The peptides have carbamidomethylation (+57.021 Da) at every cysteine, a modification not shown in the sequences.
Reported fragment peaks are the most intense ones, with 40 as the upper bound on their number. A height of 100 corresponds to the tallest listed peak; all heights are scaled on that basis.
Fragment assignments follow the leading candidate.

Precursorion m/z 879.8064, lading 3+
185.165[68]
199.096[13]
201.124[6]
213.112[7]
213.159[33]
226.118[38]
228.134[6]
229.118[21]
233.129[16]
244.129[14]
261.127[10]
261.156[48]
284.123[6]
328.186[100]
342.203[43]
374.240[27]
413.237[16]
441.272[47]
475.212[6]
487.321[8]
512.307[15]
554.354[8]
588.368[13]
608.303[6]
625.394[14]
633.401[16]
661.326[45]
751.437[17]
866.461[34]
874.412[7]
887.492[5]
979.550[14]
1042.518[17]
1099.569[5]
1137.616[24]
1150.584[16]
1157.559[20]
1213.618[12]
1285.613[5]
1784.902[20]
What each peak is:
- y2 +NK, 261.156
- y3 +I, 374.240
- y4 +I, 487.321
- y5 +T, 588.368
- y6 +Y, 751.437
- y7 +D, 866.461
- y8 +I, 979.550
- y10 +GT, 1137.616
- y16, 1784.902
- y19 2+ +AID, 1042.518
- b2 +VI, 213.159
- b3 +D, 328.186
- b4 +L, 441.272
- b5 +L, 554.354
- b6 +A, 625.394
- y2-NH3, 244.129
- a2, 185.165
- int. ID-CO, 201.124
- int. IN, 228.134
- int. ID, 229.118
- int. IDL, 342.203
- int. DLLA, 413.237
Interpretation: VIDLLAIDKDSGPYGTIDYTIINK
Assignment confidence: high
Mods: none | Chemical formula: C120H193N27O39 | Calculated mass: 2636.3949 Da | Mass error: +0.9 ppm | Intensity explained: 71% | Cleavages seen: 14 of 23 | Protein match: Protocadherin Fat 2 (FAT2, Q9NYQ8) | Protein's organism: Homo sapiens | Observed mass: 2636.397 Da

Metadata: Sampled organism(s): Homo sapiens. Recorded for this sample: material: cerebrospinal fluid. The protease here was trypsin. Measured on Q Exactive. Multiply charged fragments may be listed at their singly charged m/z, since the data were charge-deconvoluted.